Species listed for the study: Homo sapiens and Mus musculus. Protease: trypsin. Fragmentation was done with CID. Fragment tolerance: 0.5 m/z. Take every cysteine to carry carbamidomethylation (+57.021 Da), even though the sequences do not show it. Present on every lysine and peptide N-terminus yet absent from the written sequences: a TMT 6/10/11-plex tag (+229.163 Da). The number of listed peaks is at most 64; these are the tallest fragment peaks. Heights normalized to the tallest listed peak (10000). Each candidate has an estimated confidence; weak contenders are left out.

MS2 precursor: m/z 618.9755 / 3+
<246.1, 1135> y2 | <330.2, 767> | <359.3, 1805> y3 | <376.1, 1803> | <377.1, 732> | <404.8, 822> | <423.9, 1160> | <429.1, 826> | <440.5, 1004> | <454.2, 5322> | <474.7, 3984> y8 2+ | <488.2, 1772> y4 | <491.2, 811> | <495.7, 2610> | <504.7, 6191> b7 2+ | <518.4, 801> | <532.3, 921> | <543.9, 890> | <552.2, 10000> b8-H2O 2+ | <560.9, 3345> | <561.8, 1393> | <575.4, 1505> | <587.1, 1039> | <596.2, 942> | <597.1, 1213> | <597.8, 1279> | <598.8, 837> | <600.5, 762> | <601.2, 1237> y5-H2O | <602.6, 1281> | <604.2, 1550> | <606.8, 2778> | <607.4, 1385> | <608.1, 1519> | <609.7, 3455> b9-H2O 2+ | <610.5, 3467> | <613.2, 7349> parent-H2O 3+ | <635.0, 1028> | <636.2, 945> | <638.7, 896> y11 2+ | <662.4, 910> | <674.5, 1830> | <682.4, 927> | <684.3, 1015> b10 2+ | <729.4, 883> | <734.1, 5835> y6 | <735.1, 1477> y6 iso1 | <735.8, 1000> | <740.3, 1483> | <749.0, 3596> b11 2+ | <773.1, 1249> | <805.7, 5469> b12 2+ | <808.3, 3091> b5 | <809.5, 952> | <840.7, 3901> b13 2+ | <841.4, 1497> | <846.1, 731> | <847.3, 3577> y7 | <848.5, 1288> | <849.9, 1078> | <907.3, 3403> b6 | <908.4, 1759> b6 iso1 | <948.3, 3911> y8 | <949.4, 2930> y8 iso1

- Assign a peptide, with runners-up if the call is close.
  DAYDNVTLDMELAR
Conf.: very high

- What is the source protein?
  Proline dehydrogenase 1, mitochondrial (Prodh, Q9WU79, Mus musculus), residues 417 to 430.

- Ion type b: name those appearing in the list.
  b5, b6, b7, b10, b11, b12 and b13.

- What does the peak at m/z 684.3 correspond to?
  The peak at m/z 684.3 belongs to b10 2+, i.e. the first 10 residues (DAYDNVTLDM), charge 2+.

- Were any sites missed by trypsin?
  Zero.